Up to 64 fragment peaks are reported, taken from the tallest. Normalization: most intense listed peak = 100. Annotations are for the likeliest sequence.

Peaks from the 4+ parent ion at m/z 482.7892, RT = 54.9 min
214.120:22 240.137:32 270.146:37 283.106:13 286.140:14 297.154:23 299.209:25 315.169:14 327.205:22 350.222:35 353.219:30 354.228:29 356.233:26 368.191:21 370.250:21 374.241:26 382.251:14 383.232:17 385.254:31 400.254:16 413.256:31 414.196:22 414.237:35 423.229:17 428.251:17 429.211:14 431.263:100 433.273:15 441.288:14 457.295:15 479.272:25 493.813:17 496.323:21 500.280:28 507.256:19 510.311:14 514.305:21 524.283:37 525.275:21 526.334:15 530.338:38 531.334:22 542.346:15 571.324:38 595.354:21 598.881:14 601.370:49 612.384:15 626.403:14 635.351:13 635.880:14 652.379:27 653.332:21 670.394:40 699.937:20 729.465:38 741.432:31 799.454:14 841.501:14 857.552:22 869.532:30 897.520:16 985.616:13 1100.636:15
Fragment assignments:
internal VGG: 214.120
b(3)-H2O: 270.146
internal GLD: 286.140
y(3)-H2O: 299.209
internal EKG: 315.169
internal VGGL: 327.205
y(4)-H2O: 356.233
y(4): 374.241
b(4)-H2O: 383.232
internal GAKK: 385.254
y(5)-NH3: 414.237
internal LEKG: 428.251
y(5): 431.263
y(6): 530.338
y(7): 601.370
y(14) 2+: 635.880
y(15) 2+: 699.937
y(8): 729.465
y(9): 857.552
y(11): 985.616
y(12): 1100.636
Best match: SSLLEKGLDGAKKAVGGLGK
Posterior probability: 99%
Close rivals: none close
Modified residues: none; Elemental formula: C84H150N24O27; Error: +9.0 ppm; Share of listed intensity explained: 39%; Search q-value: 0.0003; Protein: Dermcidin (DCD, P81605); Residues: 63-82; Residues the ladder does not order: S1-E5, G7-L8, G10-A11, G17-K20

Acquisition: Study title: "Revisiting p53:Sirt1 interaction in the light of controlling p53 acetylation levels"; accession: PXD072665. Sample origin: Homo sapiens. The study examines how the deacetylase Sirt1 binds and deacetylates the tumor suppressor p53, using recombinant proteins expressed in E. coli. Acetylated and non-acetylated p53 variants (monomeric, dimeric, tetrameric) were incubated with Sirt1 and analysed by native MS, time-resolved deacetylation LC-MS and DSBU cross-linking MS. Experimental condition: material: recombinant Sirt1; treatment: DSBU cross-linking; extract: AspN and trypsin digest. The enzyme used for digestion was trypsin.